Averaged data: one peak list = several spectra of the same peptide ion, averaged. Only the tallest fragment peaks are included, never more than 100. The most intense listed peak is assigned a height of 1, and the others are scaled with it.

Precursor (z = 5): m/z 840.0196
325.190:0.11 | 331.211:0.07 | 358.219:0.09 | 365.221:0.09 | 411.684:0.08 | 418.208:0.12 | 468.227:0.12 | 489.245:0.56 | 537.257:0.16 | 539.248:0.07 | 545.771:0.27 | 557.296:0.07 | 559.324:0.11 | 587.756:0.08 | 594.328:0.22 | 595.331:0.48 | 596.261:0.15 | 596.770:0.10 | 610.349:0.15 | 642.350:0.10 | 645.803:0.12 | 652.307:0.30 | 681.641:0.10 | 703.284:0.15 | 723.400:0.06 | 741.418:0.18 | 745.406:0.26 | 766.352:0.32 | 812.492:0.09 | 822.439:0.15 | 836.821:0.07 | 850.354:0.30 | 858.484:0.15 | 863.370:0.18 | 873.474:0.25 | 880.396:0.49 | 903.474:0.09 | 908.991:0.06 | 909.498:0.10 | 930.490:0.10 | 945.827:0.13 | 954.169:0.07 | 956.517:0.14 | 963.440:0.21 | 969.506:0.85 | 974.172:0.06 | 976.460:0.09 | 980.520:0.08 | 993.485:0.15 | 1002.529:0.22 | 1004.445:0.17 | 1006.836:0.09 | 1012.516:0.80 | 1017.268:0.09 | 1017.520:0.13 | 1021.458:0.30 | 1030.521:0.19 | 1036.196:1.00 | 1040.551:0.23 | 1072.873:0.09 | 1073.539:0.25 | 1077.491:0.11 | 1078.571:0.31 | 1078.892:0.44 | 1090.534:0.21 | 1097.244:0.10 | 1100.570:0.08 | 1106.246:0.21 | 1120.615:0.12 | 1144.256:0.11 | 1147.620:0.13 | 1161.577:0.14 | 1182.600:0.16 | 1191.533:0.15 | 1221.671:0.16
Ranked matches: {"MDNRGEFLNNVAQALGRPLRLEPQAEDAPLNNYANER": "probable, 90%"}
Modified residues: none; Molecular formula: C178H283N57O59S; Calculated monoisotopic mass: 4195.0617 Da; Bond coverage: 16 of 36; Protein match: Uncharacterized protein YkgG (ykgG, P77433); Location: 1-37; Organism: Escherichia coli; Order taken from the database: M1-E6, Q13-E26, N35-R37
Interpreted peaks:
ion	m/z
y3+ +NER	418.208
y4+ +A	489.245
y5+ +Y	652.307
y6+ +N	766.352
y7+ +N	880.396
y8+ +L	993.485
y9+ +P	1090.534
y9++	545.771
y10+ +A	1161.577
y25+++	945.827
y26+++ +A	969.506
y27+++ +V	1002.529
y28+++ +N	1040.551
y29+++ +N	1078.571
b6+	703.284
b7+ +F	850.354
b8+ +L	963.440
b9+ +N	1077.491
b9++	539.248
b10+ +N	1191.533
b10++	596.261
b11++ +V	645.803
b26+++	974.172
b27+++ +D	1012.516
b28+++ +A	1036.196
b30+++ +PL	1106.246
b31+++ +N	1144.256
y7-NH3+	863.370
y8-NH3+	976.460
y9-NH3++	537.257
b10-NH3++	587.756
PLN internal	325.190
b10++ isotope	596.770
y29+++ isotope	1078.892

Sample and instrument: The sample comes from Escherichia coli. The fragmentation method was HCD.